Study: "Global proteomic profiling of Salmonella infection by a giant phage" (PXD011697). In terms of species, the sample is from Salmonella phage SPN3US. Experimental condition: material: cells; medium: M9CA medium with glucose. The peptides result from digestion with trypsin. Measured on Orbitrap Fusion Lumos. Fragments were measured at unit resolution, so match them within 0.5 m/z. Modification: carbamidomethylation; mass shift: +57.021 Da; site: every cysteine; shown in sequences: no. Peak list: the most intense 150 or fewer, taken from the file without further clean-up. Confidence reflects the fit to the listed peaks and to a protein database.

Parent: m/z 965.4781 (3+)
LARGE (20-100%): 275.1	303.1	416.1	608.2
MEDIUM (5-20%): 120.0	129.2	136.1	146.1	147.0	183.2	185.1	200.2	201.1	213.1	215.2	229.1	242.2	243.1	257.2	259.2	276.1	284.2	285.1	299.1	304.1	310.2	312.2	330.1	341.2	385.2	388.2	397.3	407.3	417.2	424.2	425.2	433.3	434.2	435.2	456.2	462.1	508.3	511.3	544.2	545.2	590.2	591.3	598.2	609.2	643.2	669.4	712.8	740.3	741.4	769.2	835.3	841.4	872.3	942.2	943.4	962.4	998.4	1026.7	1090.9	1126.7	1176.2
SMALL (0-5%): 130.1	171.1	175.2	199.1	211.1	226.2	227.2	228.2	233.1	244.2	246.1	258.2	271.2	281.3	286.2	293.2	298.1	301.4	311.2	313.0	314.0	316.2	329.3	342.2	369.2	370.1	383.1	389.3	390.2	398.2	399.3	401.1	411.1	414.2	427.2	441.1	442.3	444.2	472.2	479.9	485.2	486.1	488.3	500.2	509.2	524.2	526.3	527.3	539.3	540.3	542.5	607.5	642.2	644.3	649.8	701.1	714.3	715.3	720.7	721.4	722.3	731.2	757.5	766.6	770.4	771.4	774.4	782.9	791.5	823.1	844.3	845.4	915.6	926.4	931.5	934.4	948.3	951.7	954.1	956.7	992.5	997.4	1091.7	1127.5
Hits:
  [+26.0157]-EFIQVAEEAEQDFRDLLNIPSNYK (0.85)
Calculated mass: 2893.4134 Da | Share of listed intensity explained: 40% | Cleavages seen: 14 of 23 | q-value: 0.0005 | Stretches of unproven order: E1-F2, E8-D12, F13-L17
Explained peaks: 147.0 -> y1 +K, 310.2 -> y2 +Y, 424.2 -> y3 +N, 511.3 -> y4 +S, 608.2 -> y5 +P, 721.4 -> y6 +I, 835.3 -> y7 +N, 740.3 -> y12^2+, 1026.7 -> y17^2+, 1126.7 -> y19^2+ +AE, 1176.2 -> y20^2+ +V, 303.1 -> b2 +[+26.0157]-EF, 416.1 -> b3 +I, 544.2 -> b4 +Q, 643.2 -> b5 +V, 714.3 -> b6 +A, 591.3 -> y5-NH3, 275.1 -> a2, 120.0 -> imm(F), 136.1 -> imm(Y), 417.2 -> b3 M+1, 609.2 -> y5 M+1, 644.3 -> b5 M+1